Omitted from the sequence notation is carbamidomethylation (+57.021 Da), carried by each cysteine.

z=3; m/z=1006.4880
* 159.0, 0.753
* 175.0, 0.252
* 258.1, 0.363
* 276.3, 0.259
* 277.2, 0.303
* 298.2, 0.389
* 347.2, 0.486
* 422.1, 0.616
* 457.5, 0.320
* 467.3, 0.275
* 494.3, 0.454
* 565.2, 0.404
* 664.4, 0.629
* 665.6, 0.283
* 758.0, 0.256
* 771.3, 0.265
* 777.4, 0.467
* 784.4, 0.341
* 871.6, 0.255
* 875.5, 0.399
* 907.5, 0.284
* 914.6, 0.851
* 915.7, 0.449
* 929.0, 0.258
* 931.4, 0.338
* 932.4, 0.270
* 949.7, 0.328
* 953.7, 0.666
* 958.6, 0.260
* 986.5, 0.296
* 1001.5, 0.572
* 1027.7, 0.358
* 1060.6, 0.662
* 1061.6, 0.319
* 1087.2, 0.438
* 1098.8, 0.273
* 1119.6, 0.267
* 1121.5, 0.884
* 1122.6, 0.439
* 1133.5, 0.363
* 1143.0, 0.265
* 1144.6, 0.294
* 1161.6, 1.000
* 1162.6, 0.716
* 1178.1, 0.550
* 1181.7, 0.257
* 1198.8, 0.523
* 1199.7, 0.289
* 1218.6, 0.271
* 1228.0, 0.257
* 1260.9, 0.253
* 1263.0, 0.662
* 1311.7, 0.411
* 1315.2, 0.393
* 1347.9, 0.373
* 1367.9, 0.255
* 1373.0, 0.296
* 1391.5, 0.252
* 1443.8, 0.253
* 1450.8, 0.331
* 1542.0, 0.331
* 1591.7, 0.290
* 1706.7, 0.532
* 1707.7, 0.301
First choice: (+27.99)-LRPEEMFETWEDDLNGIHIVAFAEK
Posterior probability: 40%
Ions assigned: 159.0 imm W, 276.3 y2, 298.2 b2, 347.2 y3, 494.3 y4, 565.2 y5, 664.4 y6, 665.6 y6 13C, 771.3 y14++, 777.4 y7, 784.4 b6, 875.5 y22+++, 907.5 y23+++, 914.6 y8, 915.7 y8 13C, 929.0 y16++, 931.4 b7, 958.6 b15-H2O++, 1027.7 y9, 1060.6 b8, 1061.6 b8 13C, 1121.5 b18++, 1144.6 b9-NH3, 1161.6 b9, 1162.6 b9 13C, 1181.7 y11-NH3, 1198.8 y11, 1199.7 y11 13C, 1263.0 b21++, 1311.7 y12, 1591.7 b12, 1706.7 b13, 1707.7 b13 13C

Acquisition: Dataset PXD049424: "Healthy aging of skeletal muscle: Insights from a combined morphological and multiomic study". Origin (species): Homo sapiens. Experimental condition: material: skeletal muscle biopsy; clinical group: healthy (no neuromuscular disorder); extract: whole tissue protein lysate, tryptic digest. Digestion of the proteins employed trypsin. Mass spectrometer: Orbitrap Fusion Lumos. Fragmentation method: HCD. Fragment tolerance: 0.5 m/z.